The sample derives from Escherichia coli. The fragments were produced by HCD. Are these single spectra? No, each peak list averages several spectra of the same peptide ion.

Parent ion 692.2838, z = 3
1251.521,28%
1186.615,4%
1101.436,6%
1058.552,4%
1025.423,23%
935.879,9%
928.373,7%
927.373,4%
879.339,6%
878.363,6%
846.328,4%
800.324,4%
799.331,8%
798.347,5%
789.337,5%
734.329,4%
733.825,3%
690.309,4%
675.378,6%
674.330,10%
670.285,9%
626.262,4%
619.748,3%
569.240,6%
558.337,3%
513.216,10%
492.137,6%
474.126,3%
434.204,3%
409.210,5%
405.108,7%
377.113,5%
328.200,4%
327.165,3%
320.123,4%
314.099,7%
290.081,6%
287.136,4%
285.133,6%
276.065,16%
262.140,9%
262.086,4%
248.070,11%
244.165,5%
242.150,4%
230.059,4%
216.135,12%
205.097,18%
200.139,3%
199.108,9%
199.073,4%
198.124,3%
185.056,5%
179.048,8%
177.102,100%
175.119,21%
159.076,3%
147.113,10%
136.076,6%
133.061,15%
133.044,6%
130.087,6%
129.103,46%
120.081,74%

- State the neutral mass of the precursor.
  The neutral mass is 2073.830 Da, from (m/z − 1.00728) × 3.

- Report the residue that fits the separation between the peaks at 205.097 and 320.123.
  Gap: 115.026 | Match: asparagine (N) with deamidation | Residue mass: 115.027

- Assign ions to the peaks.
  - y1+ +K, 147.113
- y2+ +D, 262.140
- y3+ +F, 409.210
- y4+ +C(cam), 569.240
- y5+ +T, 670.285
- y6+ +E, 799.331
- y7+ +E, 928.373
- y8+ +P, 1025.423
- y8++, 513.216
- y10+ +PE, 1251.521
- y10++, 626.262
- y11++ +K, 690.309
- y12++ +S, 733.825
- y13++ +E, 798.347
- y14++ +C(cam), 878.363
- y15++ +N(deam), 935.879
- b2+ +GF, 205.097
- b3+ +N(deam), 320.123
- y1-H2O+, 129.103
- y1-NH3+, 130.087
- y13-H2O++, 789.337
- y15-NH3++, 927.373
- a2+, 177.102
- internal SK-H2O, 198.124
- internal SK, 216.135
- internal N(deam)C(cam)-CO, 248.070
- internal TC(cam), 262.086
- internal N(deam)C(cam), 276.065
- internal C(cam)E, 290.081
- internal C(cam)ES, 377.113
- internal N(deam)C(cam)E, 405.108
- internal N(deam)C(cam)ES, 492.137
- imm F, 120.081
- imm C(cam), 133.044
- y12++ isotope, 734.329
- y6+ isotope, 800.324

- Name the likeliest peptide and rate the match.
  GFN(deam)C(cam)ESKPEPEETC(cam)FDK
Confidence: 99%

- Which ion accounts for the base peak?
  The peak at m/z 177.102 is a2+: the first 2 residues (GF), charge 1+, minus CO.

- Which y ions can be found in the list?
  y1, y2, y3, y4, y5, y6, y7, y8, y10, y11, y12, y13, y14 and y15.

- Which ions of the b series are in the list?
  b2 and b3.